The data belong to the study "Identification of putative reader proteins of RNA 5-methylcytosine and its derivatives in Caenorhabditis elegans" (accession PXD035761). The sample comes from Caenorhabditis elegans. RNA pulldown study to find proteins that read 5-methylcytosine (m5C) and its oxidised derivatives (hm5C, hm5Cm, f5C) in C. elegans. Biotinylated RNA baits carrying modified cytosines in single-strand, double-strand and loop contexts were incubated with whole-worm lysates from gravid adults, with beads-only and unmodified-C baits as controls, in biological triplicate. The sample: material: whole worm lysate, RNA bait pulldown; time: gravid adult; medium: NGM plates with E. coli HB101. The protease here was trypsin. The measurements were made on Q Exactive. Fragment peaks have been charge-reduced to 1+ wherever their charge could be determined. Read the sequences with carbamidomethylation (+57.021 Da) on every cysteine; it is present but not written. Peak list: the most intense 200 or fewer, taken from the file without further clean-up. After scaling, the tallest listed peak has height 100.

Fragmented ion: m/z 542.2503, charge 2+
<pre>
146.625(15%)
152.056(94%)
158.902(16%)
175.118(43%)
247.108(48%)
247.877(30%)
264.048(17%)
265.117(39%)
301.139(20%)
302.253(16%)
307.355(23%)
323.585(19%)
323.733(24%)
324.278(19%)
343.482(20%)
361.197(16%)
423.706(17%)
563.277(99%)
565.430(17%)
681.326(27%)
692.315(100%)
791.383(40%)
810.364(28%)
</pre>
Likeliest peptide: EYVEAMWR [very strong, 99%]
Calculated mass: 1082.4855 Da
Matched intensity: 43%
Cleavages seen: 5 of 7
Precursor neutral mass: 1082.486 Da
Marked peaks: 175.118 -> y1, 265.117 -> a2, 361.197 -> y2, 563.277 -> y4, 692.315 -> y5, 791.383 -> y6